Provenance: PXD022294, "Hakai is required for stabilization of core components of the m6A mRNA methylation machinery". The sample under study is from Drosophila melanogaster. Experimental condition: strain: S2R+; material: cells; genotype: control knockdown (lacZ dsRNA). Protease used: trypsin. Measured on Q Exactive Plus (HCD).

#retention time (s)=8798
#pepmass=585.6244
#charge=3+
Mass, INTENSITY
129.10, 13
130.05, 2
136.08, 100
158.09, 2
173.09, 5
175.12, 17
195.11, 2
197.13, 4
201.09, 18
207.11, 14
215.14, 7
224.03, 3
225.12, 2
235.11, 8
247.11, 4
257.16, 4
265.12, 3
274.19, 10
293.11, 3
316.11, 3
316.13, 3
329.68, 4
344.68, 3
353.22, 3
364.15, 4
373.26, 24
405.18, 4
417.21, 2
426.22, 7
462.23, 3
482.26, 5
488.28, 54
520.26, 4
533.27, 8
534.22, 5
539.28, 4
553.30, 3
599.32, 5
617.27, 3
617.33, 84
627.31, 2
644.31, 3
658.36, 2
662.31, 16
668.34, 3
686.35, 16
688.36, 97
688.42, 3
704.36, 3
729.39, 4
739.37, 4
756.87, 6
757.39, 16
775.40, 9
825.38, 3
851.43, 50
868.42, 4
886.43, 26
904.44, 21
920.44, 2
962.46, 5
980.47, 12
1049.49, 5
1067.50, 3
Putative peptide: ELKEGFAEYAEDVVR [near certain, 99%]
Modifications: none
Elemental formula: C78H119N19O27
Calculated mass: 1753.8523 Da
Precursor error: -0.5 ppm
Explained intensity: 87%
Residues whose order the peaks leave open: E1-L2, K3-F6
Peak identities: 175.12 y1, 274.19 y2, 373.26 y3, 488.28 y4, 617.33 y5, 688.36 y6, 344.68 y6++, 851.43 y7, 426.22 y7++, 980.47 y8, 756.87 y13++, 704.36 b6, 775.40 b7, 904.44 b8, 1067.50 b9, 158.09 y1-NH3, 257.16 y2-NH3, 599.32 y5-H2O, 417.21 y7-H2O++, 962.46 y8-H2O, 225.12 b2-H2O, 353.22 b3-H2O, 482.26 b4-H2O, 539.28 b5-H2O, 686.35 b6-H2O, 757.39 b7-H2O, 886.43 b8-H2O, 1049.49 b9-H2O, 215.14 a2, 173.09 int. AE-CO, 201.09 int. AE, 207.11 int. YA-CO, 235.11 int. YA, 265.12 int. EY-CO, 293.11 int. EY, 316.11 int. AED, 364.15 int. AEY, 405.18 int. EGFA, 462.23 int. KEGF, 136.08 imm Y